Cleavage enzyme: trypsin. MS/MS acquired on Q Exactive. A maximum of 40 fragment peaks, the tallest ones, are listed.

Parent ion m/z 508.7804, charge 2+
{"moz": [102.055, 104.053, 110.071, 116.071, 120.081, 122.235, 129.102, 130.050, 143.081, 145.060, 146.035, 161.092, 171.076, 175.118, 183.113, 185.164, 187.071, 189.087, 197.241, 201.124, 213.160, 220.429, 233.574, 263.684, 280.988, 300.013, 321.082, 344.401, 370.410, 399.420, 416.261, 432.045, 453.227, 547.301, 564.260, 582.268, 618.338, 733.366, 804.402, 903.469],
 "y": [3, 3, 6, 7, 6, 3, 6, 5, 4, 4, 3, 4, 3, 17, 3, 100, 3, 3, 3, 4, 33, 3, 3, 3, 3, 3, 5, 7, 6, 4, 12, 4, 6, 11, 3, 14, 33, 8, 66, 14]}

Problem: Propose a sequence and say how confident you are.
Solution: IVADAMGALR
Match confidence: 99%

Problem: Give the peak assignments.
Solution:
ion	m/z
a2	185.164
y8	804.402
y6	618.338
b2	213.160
y1	175.118
y9	903.469
y4	416.261
y5	547.301
y7	733.366
imm. M	104.053
internal-AD	187.071

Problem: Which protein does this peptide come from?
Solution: Aspartate--tRNA ligase (aspS, Q8XCI7, Escherichia coli), residues 401 to 410.

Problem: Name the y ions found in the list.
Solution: y1, y4, y5, y6, y7, y8 and y9.